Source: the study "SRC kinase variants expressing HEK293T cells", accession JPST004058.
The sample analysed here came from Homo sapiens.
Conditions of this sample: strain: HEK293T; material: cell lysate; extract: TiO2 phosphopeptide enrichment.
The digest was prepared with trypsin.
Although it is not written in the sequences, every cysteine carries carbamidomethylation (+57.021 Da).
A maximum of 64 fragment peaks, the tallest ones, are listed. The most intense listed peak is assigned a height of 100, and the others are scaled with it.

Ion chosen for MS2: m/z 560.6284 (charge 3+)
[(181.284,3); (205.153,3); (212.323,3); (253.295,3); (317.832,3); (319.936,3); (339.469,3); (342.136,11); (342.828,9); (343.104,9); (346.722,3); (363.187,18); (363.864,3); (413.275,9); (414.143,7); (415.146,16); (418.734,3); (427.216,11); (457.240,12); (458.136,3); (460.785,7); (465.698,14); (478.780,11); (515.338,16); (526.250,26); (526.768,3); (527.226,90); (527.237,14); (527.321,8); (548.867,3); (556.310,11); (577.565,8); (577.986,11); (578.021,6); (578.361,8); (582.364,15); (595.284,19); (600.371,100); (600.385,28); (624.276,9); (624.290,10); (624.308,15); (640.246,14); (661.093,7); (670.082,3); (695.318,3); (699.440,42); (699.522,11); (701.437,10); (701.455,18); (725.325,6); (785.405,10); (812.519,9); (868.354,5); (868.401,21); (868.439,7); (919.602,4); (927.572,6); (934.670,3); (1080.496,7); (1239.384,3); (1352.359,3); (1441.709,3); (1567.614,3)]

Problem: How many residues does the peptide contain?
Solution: 14 amino acid residues.

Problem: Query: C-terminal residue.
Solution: Lysine, written K.

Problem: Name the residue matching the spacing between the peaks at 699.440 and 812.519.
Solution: Spacing 113.079 -> leucine or isoleucine (L/I), residue mass 113.084.

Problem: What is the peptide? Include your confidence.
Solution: VY(+79.97)ALPEDLVEVKPK
Posterior probability: 0.99

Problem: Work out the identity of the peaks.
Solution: 343.10 -> b2, 414.14 -> b3, 527.23 -> b4, 582.36 -> y5-H2O, 600.37 -> y5, 624.28 -> b5, 699.44 -> y6, 812.52 -> y7, 868.35 -> b7, 1080.50 -> b9